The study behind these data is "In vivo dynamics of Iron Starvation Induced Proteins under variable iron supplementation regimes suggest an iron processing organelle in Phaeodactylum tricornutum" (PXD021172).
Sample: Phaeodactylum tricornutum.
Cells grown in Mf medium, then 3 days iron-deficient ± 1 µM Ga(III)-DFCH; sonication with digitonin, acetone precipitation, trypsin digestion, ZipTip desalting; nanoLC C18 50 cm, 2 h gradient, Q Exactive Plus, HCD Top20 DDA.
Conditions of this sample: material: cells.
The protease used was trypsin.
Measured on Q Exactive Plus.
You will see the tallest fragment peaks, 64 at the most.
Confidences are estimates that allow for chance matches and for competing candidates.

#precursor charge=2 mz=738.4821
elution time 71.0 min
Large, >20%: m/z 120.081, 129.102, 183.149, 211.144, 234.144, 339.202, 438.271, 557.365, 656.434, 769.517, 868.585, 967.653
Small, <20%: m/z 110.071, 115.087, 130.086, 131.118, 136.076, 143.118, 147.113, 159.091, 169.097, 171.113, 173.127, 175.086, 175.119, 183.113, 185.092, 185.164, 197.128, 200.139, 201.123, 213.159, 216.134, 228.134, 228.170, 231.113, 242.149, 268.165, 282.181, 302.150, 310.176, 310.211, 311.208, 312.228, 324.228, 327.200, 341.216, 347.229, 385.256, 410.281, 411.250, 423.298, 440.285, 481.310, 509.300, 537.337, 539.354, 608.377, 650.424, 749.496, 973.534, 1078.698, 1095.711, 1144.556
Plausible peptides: {"VAPLQVVIVPIISK": 0.99}
PTMs: none
Calculated monoisotopic mass: 1474.9487 Da
Error: +0.7 ppm
Intensity explained: 62%
Bond coverage: 11 of 13
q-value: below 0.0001
From protein: proline--tRNA ligase (PTTT1_LOCUS33658, A0A8J9SD22)
Residues: 261-274
Order not fixed by the main ion series: V1-A2, P10-I11
Ion assignments: 129.102 [y_1-H2O+]; 130.086 [y_1-NH3+]; 143.118 [a_2+]; 147.113 [y_1+]; 171.113 [b_2+]; 216.134 [y_2-H2O+]; 234.144 [y_2+]; 268.165 [b_3+]; 282.181 [int(APL)]; 310.211 [int(IVP)]; 312.228 [int(VVI)]; 324.228 [int(PII)]; 327.200 [int(QVV)]; 339.202 [int(PLQ)]; 341.216 [int(LQV)]; 347.229 [y_3+]; 423.298 [int(IVPI)]; 438.271 [int(PLQV)]; 440.285 [int(LQVV)]; 537.337 [int(PLQVV)]; 539.354 [y_5-H2O+]; 557.365 [y_5+]; 608.377 [b_6+]; 650.424 [int(PLQVVI)]; 656.434 [y_6+]; 769.517 [y_7+]; 868.585 [y_8+]; 967.653 [y_9+]; 1095.711 [y_10+]